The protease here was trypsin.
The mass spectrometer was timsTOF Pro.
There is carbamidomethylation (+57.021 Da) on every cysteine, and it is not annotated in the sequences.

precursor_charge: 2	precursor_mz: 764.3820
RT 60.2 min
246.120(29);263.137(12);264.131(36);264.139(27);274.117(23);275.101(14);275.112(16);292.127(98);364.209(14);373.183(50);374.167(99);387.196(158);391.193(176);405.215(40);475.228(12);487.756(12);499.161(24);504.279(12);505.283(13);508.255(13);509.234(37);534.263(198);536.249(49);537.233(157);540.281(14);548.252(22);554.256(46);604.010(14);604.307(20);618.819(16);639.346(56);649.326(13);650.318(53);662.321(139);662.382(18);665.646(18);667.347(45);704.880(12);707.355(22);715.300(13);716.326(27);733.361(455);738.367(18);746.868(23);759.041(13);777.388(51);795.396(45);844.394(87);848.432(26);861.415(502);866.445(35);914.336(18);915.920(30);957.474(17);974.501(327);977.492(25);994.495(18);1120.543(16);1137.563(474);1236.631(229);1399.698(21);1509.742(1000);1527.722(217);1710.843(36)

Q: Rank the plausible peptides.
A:
1. QYVYLQAQFPDR: very strong, 99%

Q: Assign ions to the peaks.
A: 387.196 (y3), 534.263 (y4), 662.321 (y5), 733.361 (y6), 861.415 (y7), 974.501 (y8), 487.756 (y8^2+), 1137.563 (y9), 1236.631 (y10), 618.819 (y10^2+), 1399.698 (y11), 292.127 (b2), 391.193 (b3), 554.256 (b4), 667.347 (b5), 795.396 (b6), 866.445 (b7), 994.495 (b8), 716.326 (y6-17), 844.394 (y7-17), 957.474 (y8-17), 1120.543 (y9-17), 274.117 (b2-18), 275.101 (b2-17), 373.183 (b3-18), 374.167 (b3-17), 536.249 (b4-18), 537.233 (b4-17), 649.326 (b5-18), 650.318 (b5-17), 777.388 (b6-18), 848.432 (b7-18), 264.131 (a2), 639.346 (a5), 263.137 (int. YV), 475.228 (int. QAQF), 504.279 (int. VYLQ)

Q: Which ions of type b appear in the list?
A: b2, b3, b4, b5, b6, b7 and b8.

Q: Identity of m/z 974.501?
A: The signal at m/z 974.501 corresponds to y8, namely the last 8 residues (LQAQFPDR), charge 1+.

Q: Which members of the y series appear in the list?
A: y3, y4, y5, y6, y7, y8, y9, y10 and y11.